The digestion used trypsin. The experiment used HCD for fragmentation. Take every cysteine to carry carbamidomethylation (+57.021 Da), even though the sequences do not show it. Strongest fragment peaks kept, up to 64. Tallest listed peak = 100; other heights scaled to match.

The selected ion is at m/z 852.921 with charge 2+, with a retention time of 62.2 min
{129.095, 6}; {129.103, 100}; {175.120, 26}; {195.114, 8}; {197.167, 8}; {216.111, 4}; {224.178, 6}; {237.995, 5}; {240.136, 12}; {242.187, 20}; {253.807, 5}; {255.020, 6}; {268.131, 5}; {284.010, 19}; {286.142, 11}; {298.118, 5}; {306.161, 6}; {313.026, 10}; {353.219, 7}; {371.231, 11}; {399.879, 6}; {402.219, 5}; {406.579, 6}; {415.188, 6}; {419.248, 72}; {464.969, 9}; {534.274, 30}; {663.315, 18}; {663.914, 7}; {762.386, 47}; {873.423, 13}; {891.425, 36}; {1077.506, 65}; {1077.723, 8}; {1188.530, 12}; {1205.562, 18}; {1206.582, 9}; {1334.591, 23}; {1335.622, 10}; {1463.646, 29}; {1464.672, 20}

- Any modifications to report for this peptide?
  Nope.

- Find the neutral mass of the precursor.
  It is 1703.827 Da, since (m/z − 1.00728) × 2 gives that value.

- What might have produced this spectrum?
  LKEEQWEVEDLMR, 98%

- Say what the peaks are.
  175.120: y1 | 306.161: y2 | 419.248: y3 | 534.274: y4 | 663.315: y5 | 762.386: y6 | 891.425: y7 | 1077.506: y8 | 1205.562: y9 | 1334.591: y10 | 1463.646: y11 | 242.187: b2 | 371.231: b3 | 402.219: y3-NH3 | 873.423: y7-H2O | 1188.530: y9-NH3 | 224.178: b2-H2O | 353.219: b3-H2O